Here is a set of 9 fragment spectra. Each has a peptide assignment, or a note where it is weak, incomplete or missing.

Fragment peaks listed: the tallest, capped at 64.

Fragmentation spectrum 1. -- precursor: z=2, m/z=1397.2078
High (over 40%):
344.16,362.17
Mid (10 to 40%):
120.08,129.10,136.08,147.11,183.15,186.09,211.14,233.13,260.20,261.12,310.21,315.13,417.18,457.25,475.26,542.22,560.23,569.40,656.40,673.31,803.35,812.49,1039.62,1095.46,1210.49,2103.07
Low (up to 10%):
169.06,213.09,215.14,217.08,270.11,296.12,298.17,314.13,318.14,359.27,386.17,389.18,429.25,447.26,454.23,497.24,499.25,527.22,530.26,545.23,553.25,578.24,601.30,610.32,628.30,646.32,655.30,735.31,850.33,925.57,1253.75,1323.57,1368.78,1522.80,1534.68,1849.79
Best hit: SEPYTLPDGFQW[Trp->Kynurenin]DTLNLNEPLVLK [likely, 80%]
Neutral mass: 2792.401 Da
Assigned peaks:
internal PYT-H2O: 344.16
internal PYT: 362.17
y5: 569.40
y18: 2103.07
internal PLV: 310.21
imm(F): 120.08
b5-H2O: 560.23
y2: 260.20
y9: 1039.62
y7: 812.49
imm(Y): 136.08
y1: 147.11
internal PDGF: 417.18
y1-H2O: 129.10
internal PYTL: 475.26
y3: 359.27
b5: 578.24
b2: 217.08
y8: 925.57
b3-H2O: 296.12
internal PDGFQW[Trp->Kynurenin]: 735.31
y11: 1253.75
b3: 314.13
internal PDGFQ: 545.23
y12: 1368.78
internal PDG: 270.11
internal LNEP: 454.23

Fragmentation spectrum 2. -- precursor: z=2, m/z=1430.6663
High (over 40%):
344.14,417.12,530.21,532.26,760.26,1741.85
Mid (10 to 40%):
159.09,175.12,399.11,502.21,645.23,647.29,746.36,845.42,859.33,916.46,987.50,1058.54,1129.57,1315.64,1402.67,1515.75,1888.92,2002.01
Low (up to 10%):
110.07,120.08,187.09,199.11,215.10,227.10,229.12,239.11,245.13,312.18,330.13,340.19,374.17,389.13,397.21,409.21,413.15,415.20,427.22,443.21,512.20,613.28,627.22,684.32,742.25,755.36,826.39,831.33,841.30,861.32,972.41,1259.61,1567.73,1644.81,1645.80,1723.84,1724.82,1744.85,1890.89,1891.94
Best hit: C[Pyro-carbamidomethyl]SWLDDVIFPELSGEAAAAVVDGYHR [likely, 70%]
Neutral mass: 2859.318 Da
Assigned peaks:
b4: 530.21
y17: 1741.85
y4: 532.26
b6: 760.26
b3: 417.12
internal LDD: 344.14
y18: 1888.92
b5: 645.23
b7: 859.33
y14: 1402.67
b3-H2O: 399.11
a4: 502.21
y9: 987.50
y13: 1315.64
y11: 1129.57
y1: 175.12
y6: 746.36
y15: 1515.75
y8: 916.46
y10: 1058.54
imm(W): 159.09
y19: 2002.01
y5: 647.29
y7: 845.42
internal PE: 227.10
internal PEL: 340.19
a3: 389.13
b6-H2O: 742.25
y2: 312.18
internal DDV: 330.13
internal LDDV: 443.21
a7: 831.33
internal WLD: 415.20
internal PELSGE: 613.28
internal FPE: 374.17
y17-NH3: 1724.82
internal PE-CO: 199.11
y17-H2O: 1723.84
internal LD: 229.12
b8: 972.41
imm(F): 120.08
imm(H): 110.07
internal DV: 215.10
y16: 1644.81
b4-H2O: 512.20
internal PELS: 427.22
internal FP: 245.13
b5-H2O: 627.22

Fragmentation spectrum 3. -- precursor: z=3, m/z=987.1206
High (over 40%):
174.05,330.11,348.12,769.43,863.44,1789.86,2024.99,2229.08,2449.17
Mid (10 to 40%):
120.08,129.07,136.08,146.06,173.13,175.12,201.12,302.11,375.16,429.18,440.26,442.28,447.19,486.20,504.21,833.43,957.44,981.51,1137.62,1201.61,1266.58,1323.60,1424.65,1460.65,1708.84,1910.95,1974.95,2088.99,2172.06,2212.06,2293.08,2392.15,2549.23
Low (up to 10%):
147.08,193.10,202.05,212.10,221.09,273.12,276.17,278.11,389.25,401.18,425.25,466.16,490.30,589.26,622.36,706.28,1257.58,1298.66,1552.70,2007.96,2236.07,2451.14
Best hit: EW[Dioxidation]VGYGFNGQPNYVDRPDFPM[Oxidation]PAVR [very likely, 85%]
Chemical formula: C134H187N35O40S
Theoretical neutral mass: 2958.3395 Da
Mass error: +0.1 ppm
Matched intensity: 67%
Neutral mass: 2958.340 Da
Assigned peaks:
y20-CH4SO: 2229.08
y7-CH4SO: 769.43
b2-H2O: 330.11
b2: 348.12
y15: 1789.86
y22-CH4SO: 2449.17
y18-CH4SO: 2024.99
y10-CH4SO: 1137.62
y1: 175.12
b3-H2O: 429.18
y17-CH4SO: 1910.95
b4-H2O: 486.20
y20: 2293.08
y10: 1201.61
y21-CH4SO: 2392.15
y19-CH4SO: 2172.06
y7: 833.43
imm(Y): 136.08
y17: 1974.95
y18: 2088.99
internal W[Dioxidation]VG: 375.16
imm(F): 120.08
b3: 447.19
y9-CH4SO: 981.51
b4: 504.21
y4: 442.28
y19: 2236.07
y6-CH4SO: 622.36
b6-H2O: 706.28
internal PNYVD: 589.26
y4-NH3: 425.25
internal GYG: 278.11

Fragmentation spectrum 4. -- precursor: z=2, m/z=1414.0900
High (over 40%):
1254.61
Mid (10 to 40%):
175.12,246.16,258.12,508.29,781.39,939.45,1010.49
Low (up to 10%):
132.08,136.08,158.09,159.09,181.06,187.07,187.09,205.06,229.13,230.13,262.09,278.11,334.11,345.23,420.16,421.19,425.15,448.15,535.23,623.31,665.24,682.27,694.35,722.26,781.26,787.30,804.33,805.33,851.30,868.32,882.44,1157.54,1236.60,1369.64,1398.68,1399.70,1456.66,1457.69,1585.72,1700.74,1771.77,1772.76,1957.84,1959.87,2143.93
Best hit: AWYNM[Oxidation]GEGEADESDPFAGTSADYVAR picked at isotope +2 [near certain, 99%]
Chemical formula: C121H169N31O46S
Theoretical neutral mass: 2824.1559 Da
Matched intensity: 92%
Neutral mass: 2826.165 Da (M+2 peak)
Assigned peaks:
y12: 1254.61
y9: 939.45
y4: 508.29
y10: 1010.49
b2: 258.12
y1: 175.12
y7: 781.39
y2: 246.16
y5: 623.31
y19: 1957.84
y16: 1700.74
y13: 1369.64
y6: 694.35
y15: 1585.72
imm(Y): 136.08
internal NM[Oxidation]: 262.09
y8: 882.44
y3: 345.23
y12-H2O: 1236.60
a2: 230.13
y14: 1456.66
internal YN: 278.11
internal YNM[Oxidation]: 425.15
y17: 1771.77
b5-NH3: 665.24
internal NM[Oxidation]GE: 448.15
b5: 682.27
b7-NH3: 851.30
y21: 2143.93
internal GE: 187.07
b7-CH4SO isotope: 805.33
imm(W): 159.09
y2-NH3: 229.13
b7-CH4SO: 804.33
internal M[Oxidation]GE: 334.11
y1-NH3: 158.09
b4: 535.23
b6-NH3: 722.26
b3: 421.19
internal M[Oxidation]G: 205.06

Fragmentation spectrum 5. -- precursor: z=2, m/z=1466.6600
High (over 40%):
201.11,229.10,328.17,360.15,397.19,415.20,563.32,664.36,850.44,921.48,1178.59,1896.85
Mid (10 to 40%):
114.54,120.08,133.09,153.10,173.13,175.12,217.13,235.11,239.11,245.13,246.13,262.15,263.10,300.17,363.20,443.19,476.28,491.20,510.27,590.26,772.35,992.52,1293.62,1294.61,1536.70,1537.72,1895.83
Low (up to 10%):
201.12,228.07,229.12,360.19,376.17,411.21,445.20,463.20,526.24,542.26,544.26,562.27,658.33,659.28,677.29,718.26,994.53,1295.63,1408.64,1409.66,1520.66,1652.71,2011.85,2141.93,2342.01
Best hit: DFPMVSIEDPFDQDDWAAWTSLTSR picked at isotope +3 [very likely, 95%]
Chemical formula: C131H185N31O44S
Theoretical neutral mass: 2928.2912 Da
Matched intensity: 71%
Neutral mass: 2931.305 Da (M+3 peak)
Assigned peaks:
internal PM: 229.10
b3: 360.15
internal PMV: 328.17
y6: 664.36
y10: 1178.59
y7: 850.44
internal PMVS: 415.20
y8: 921.48
y5: 563.32
internal PM-CO: 201.11
b4: 491.20
y9: 992.52
y3: 363.20
y1: 175.12
y16: 1895.83
b2: 263.10
y2: 262.15
y4: 476.28
b5: 590.26
a2: 235.11
imm(F): 120.08
y11: 1293.62
y13: 1536.70
internal SI-CO: 173.13
y2-NH3: 245.13
internal SI: 201.12
internal PFDQDD: 718.26
internal FPM: 376.17
a5: 562.27
a4: 463.20
y12: 1408.64
b6-H2O: 659.28
b6: 677.29

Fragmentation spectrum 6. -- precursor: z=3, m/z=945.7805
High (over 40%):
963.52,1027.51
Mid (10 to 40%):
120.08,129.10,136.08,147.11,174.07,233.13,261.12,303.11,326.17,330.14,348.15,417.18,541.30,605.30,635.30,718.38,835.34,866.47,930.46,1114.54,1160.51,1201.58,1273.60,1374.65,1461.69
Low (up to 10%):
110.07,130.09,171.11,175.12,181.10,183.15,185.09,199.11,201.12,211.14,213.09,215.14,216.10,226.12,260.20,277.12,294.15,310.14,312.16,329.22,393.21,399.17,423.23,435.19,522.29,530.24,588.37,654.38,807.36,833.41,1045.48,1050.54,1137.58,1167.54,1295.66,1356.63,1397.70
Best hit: KEN[Deamidated]GEFEPLDLTPYSSPPDLPDVM[Oxidation]K [very likely, 90%]
Chemical formula: C126H191N27O45S
Theoretical neutral mass: 2834.3208 Da
Mass error: -0.4 ppm
Matched intensity: 85%
Neutral mass: 2834.320 Da
Assigned peaks:
y9: 1027.51
y9-CH4SO: 963.52
internal PLD: 326.17
internal PY-CO: 233.13
b10: 1160.51
b7: 835.34
y5: 605.30
b12: 1374.65
internal PY: 261.12
y8: 930.46
y5-CH4SO: 541.30
imm(F): 120.08
y1-H2O: 129.10
y1: 147.11
internal PPDLPD: 635.30
imm(Y): 136.08
y11: 1201.58
y10: 1114.54
y13: 1461.69
y6: 718.38
internal PYS: 348.15
b11: 1273.60
y8-CH4SO: 866.47
y10-CH4SO: 1050.54
b12-H2O: 1356.63
y2: 294.15
y13-CH4SO: 1397.70
internal PPDL: 423.23
y11-CH4SO: 1137.58
internal PPD: 310.14
internal PL-CO: 183.15
y1-NH3: 130.09
internal PD: 213.09
y6-CH4SO: 654.38
internal TP-H2O: 181.10
internal PDV: 312.16
y3: 393.21
internal PL: 211.14
a7: 807.36
internal TP: 199.11
y2-NH3: 277.12
b9: 1045.48
internal LT: 215.14
internal SP: 185.09
y7: 833.41
internal PYSS: 435.19
internal TP-CO: 171.11
y3-CH4SO: 329.22

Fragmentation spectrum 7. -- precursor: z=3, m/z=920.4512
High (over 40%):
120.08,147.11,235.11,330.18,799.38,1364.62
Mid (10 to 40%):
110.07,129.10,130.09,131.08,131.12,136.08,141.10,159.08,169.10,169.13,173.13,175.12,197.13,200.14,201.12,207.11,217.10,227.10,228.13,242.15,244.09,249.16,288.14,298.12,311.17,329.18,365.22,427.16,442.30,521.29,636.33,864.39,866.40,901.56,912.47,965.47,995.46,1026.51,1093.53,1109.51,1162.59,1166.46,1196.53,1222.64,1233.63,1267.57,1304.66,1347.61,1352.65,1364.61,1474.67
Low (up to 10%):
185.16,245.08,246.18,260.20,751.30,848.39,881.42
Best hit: SAN[Deamidated]GTPHSIVQISDEPVNIYDSSSLK [likely, 80%]
Neutral mass: 2758.332 Da
Assigned peaks:
y1: 147.11
y7: 799.38
y1-H2O: 129.10
y9: 1026.51
y11: 1222.64
imm(Y): 136.08
b11: 1093.53
y1-NH3: 130.09
internal PVN: 311.17
a2: 131.08
y5: 521.29
b10: 965.47
imm(H): 110.07
y6: 636.33
b2: 159.08
y8: 912.47
b9: 866.40
internal QIS: 329.18
internal AN[Deamidated]G: 244.09
b9-H2O: 848.39
y2: 260.20

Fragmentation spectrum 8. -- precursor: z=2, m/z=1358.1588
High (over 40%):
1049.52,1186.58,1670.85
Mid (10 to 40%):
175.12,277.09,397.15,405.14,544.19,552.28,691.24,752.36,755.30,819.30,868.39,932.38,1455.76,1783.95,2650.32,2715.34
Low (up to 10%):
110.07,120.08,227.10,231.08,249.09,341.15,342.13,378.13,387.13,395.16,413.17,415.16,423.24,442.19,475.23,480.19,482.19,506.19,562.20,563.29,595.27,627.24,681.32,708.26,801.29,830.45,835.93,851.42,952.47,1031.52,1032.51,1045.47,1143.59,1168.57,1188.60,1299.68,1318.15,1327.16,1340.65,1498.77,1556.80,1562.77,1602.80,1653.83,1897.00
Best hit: C[Pyro-carbamidomethyl]GITM[Oxidation]EQLINTVGIHPTVAEEFTR [likely, 70%]
Neutral mass: 2714.303 Da
Assigned peaks:
y9: 1049.52
y10: 1186.58
y15: 1670.85
b8: 932.38
b5-H2O: 544.19
y16: 1783.95
y13: 1455.76
b6: 691.24
b8-CH4SO: 868.39
y6: 752.36
b4-H2O: 397.15
b7: 819.30
internal M[Oxidation]EQ: 405.14
y1: 175.12
b7-CH4SO: 755.30
y4: 552.28
internal M[Oxidation]E: 277.09
y14: 1556.80
y15-NH3: 1653.83
b4: 415.16
internal TM[Oxidation]E: 378.13
internal TM[Oxidation]EQ: 506.19
y3: 423.24
b5: 562.20
y11: 1299.68
y5: 681.32
y10-H2O: 1168.57
y7: 851.42
y9-NH3: 1032.51
internal TM[Oxidation]: 249.09
y8: 952.47
internal TM[Oxidation]-H2O: 231.08
b15-CH4SO: 1602.80
b7-H2O: 801.29
imm(F): 120.08
imm(H): 110.07
y17: 1897.00
y15++: 835.93
b9: 1045.47
y9-H2O: 1031.52
internal M[Oxidation]EQ-H2O: 387.13

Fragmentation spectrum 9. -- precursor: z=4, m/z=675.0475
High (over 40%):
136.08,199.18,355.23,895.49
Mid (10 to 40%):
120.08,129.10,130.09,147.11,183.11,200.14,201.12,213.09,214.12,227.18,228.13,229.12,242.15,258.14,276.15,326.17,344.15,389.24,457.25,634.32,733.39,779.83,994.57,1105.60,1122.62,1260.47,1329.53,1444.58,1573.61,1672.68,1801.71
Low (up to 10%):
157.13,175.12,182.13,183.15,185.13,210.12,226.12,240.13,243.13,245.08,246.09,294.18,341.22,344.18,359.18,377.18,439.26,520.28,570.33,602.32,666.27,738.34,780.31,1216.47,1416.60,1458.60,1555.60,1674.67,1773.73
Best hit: VEDLGPEFGYDALNNEYVNMIEK with a calcium ion in place of two protons (+37.947 Da); the site is not settled [very likely, 90%]
Neutral mass: 2696.161 Da
Assigned peaks:
imm(Y): 136.08
a2: 201.12
y1-H2O: 129.10
imm(F): 120.08
y6: 733.39
y5: 634.32
b11: 1260.47
y2-H2O: 258.14
b15: 1672.68
y1: 147.11
y2: 276.15
b2: 229.12
b3: 344.15
b16: 1801.71
y1-NH3: 130.09
y3: 389.24
y4: 520.28
internal YVN: 377.18
a16: 1773.73
internal NMI: 359.18

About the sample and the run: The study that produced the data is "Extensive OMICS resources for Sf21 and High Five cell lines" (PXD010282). Organisms in this study: Spodoptera frugiperda and Trichoplusia ni. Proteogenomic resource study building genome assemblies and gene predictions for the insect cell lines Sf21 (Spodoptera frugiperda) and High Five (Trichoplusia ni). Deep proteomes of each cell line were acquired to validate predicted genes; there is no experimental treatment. Protease: trypsin. The peak lists were processed by MaxQuant, which moves fragments of known charge to their 1+ m/z.